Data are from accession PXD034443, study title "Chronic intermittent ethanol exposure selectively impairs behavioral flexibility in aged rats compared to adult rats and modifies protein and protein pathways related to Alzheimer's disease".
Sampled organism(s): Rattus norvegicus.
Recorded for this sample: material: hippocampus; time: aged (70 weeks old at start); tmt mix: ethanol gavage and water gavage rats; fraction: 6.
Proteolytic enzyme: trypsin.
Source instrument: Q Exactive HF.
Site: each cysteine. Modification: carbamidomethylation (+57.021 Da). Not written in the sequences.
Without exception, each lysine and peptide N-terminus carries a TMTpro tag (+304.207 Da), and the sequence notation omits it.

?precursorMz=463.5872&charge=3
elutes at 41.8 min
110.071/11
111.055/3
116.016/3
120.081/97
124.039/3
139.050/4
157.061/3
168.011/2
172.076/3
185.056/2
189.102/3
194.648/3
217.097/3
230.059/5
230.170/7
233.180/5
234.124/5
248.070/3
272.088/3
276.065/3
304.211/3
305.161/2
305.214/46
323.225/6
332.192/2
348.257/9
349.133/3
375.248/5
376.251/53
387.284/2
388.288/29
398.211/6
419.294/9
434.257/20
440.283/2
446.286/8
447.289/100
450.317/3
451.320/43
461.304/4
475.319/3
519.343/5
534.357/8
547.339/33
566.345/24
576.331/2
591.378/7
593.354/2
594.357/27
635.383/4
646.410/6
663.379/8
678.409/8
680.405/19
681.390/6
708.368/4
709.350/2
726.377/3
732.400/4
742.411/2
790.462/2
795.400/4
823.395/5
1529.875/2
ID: AAFS[-18.0106]CDK
How sure: 90%
Runners-up: nothing close
PTMs: dehydration on S4 | Bonds covered: 6 of 6 | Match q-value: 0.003 | Neutral mass: 1387.740 Da | Order not shown by the fragments: none
Matched peaks:
| m/z | ion |
|---|---|
| 120.081 | F immonium |
| 189.102 | internal-FS[-18.0106]-CO |
| 217.097 | internal-FS[-18.0106] |
| 230.059 | internal-S[-18.0106]C |
| 248.070 | internal-CD-CO |
| 276.065 | internal-CD |
| 305.214 | whole tag |
| 348.257 | a1 |
| 376.251 | b1 |
| 419.294 | a2 |
| 447.289 | b2 |
| 451.320 | y1 |
| 566.345 | y2 |
| 594.357 | b3 |
| 635.383 | a4 |
| 663.379 | b4 |
| 708.368 | y3-H2O |
| 709.350 | y3-NH3 |
| 726.377 | y3 |
| 795.400 | y4 |